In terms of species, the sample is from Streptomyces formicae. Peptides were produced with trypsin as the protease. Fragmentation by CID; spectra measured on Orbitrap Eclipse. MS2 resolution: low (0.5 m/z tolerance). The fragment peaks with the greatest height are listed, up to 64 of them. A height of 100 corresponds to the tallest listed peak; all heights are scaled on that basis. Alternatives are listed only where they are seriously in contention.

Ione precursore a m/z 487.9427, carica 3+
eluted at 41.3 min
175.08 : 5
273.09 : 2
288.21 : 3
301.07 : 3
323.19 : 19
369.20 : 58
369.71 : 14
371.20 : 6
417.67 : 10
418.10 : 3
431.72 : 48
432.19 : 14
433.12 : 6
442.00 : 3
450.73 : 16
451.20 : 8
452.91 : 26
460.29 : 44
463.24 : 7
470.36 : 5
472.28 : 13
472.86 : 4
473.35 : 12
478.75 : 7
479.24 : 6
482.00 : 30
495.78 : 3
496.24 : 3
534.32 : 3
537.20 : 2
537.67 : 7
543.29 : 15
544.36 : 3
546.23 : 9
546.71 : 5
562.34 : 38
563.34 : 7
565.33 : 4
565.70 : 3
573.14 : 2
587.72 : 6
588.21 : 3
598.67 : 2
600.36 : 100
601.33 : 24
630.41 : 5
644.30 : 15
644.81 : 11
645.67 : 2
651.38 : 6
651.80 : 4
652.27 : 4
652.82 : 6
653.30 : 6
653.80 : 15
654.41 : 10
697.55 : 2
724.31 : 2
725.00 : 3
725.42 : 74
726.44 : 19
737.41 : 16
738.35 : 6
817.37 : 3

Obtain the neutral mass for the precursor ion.
1460.806 Da; that is (m/z − 1.00728) times 3.

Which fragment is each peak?
y1 = 175.08 | y7 2+ = 369.20 | y3 = 371.20 | b5 2+ = 431.72 | y8 2+ = 450.73 | b6 2+ = 460.29 | b2 = 463.24 | y4 = 472.28 | precursor-H2O 3+ = 482.00 | b7 2+ = 495.78 | a3 = 534.32 | y5 = 543.29 | b8 2+ = 546.23 | b3 = 562.34 | b3 isotope = 563.34 | y6 = 600.36 | y6 isotope = 601.33 | b10 2+ = 644.30 | b4 = 725.42 | b4 isotope = 726.44 | y7 = 737.41 | y7 isotope = 738.35

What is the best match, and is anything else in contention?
{"(tmtpro)-SAVYHGATPVR": "99%"}

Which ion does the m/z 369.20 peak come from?
Assignment for m/z 369.20: y7 2+, i.e. the last 7 residues (HGATPVR), charge 2+.

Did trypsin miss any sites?
Zero missed sites.

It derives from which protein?
Putative transcriptional regulator (KY5_6974c, A0A291QK90), residues 321 to 331.